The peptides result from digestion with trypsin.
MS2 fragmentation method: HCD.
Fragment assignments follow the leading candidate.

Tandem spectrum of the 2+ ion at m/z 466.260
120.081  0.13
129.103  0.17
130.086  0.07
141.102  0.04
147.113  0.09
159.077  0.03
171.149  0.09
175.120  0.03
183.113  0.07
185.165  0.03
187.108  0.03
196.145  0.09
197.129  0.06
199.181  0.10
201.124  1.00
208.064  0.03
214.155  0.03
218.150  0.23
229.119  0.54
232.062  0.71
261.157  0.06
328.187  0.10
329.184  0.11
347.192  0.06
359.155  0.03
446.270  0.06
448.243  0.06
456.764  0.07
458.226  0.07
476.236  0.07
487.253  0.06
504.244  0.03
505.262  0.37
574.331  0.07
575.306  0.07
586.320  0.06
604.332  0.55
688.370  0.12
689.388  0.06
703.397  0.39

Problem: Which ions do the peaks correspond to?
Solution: 147.113 -> y1 +K; 218.150 -> y2 +A; 347.192 -> y3 +E; 448.243 -> y4 +T; 505.262 -> y5 +G; 604.332 -> y6 +V; 703.397 -> y7 +V; 229.119 -> b2 +DL; 328.187 -> b3 +V; 129.103 -> y1-H2O; 130.086 -> y1-NH3; 329.184 -> y3-H2O; 487.253 -> y5-H2O; 586.320 -> y6-H2O; 201.124 -> a2; 159.077 -> int. GT; 359.155 -> int. GTEA

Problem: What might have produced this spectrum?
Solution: DLVVGTEAK [confident, 99%]

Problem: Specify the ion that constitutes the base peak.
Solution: Peak at m/z 201.124, assigned a2: the first 2 residues (DL), charge 1+, minus CO.

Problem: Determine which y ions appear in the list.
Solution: y1, y2, y3, y4, y5, y6 and y7.

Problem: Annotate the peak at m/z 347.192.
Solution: m/z: 347.192 | Ion: y3 | Description: the last 3 residues (EAK), charge 1+

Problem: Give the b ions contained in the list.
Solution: b2 and b3.